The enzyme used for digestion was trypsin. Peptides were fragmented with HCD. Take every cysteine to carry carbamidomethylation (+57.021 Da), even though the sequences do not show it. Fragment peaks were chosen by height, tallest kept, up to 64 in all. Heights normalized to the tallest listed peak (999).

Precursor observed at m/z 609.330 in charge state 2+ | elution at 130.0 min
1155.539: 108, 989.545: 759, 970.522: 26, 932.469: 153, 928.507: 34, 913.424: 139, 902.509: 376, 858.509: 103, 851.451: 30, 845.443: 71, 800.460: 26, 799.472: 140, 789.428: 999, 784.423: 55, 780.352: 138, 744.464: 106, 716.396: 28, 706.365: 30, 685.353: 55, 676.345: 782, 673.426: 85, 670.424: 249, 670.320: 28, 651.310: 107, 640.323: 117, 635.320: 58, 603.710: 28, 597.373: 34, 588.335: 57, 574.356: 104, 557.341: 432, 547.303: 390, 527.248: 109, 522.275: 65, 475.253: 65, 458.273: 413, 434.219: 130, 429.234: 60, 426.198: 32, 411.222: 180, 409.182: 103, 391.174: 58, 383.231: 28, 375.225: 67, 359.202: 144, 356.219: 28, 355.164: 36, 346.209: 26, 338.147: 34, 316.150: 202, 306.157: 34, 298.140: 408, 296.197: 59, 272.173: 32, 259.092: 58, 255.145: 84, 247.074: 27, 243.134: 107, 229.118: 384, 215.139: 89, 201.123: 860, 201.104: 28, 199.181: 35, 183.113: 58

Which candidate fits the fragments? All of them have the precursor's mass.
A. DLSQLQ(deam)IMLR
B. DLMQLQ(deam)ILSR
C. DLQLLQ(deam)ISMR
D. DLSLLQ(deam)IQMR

D.

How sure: confident
Matched peaks: {"201.123": "a2", "215.139": "internal-LQ(deam)-CO", "229.118": "b2", "243.134": "internal-LQ(deam)", "298.140": "b3-H2O", "306.157": "y2", "316.150": "b3", "356.219": "internal-LLQ(deam)", "411.222": "b4-H2O", "429.234": "b4", "434.219": "y3", "547.303": "y4", "676.345": "y5", "789.428": "y6", "902.509": "y7", "989.545": "y8"}